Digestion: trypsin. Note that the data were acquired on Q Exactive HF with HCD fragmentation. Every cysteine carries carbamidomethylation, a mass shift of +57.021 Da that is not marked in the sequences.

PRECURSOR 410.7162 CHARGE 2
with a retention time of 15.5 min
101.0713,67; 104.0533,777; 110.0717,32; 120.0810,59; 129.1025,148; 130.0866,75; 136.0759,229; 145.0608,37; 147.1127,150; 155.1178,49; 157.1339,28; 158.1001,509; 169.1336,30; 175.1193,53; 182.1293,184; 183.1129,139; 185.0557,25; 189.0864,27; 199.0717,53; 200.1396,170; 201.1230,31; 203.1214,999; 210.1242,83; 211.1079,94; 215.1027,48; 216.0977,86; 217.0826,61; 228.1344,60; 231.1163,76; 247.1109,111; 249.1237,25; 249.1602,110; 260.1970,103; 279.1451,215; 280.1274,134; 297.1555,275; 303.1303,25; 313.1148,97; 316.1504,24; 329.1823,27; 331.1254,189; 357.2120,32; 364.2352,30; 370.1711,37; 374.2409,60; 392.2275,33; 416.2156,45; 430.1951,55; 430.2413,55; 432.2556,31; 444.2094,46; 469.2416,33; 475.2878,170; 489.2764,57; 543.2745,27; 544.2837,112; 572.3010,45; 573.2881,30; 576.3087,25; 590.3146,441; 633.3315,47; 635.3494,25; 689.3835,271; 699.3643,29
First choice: MVDTNIK
Confidence in the match: very strong
Formula: C34H61N9O12S
Explained intensity: 58%
Cleavages seen: 6 of 6
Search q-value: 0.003
Measured neutral mass: 819.418 Da
Peak annotations:
104.05  imm M
129.10  y1-H2O
130.09  y1-NH3
147.11  y1
189.09  int(DT-CO)
199.07  int(DT-H2O)
200.14  int(NI-CO)
203.12  a2
215.10  int(VD)
216.10  int(TN)
217.08  int(DT)
228.13  int(NI)
231.12  b2
260.20  y2
313.11  int(DTN-H2O)
316.15  int(VDT)
329.18  int(TNI)
331.13  int(DTN)
357.21  y3-NH3
374.24  y3
430.20  int(VDTN)
444.21  int(DTNI)
475.29  y4
572.30  y5-H2O
573.29  y5-NH3
590.31  y5
689.38  y6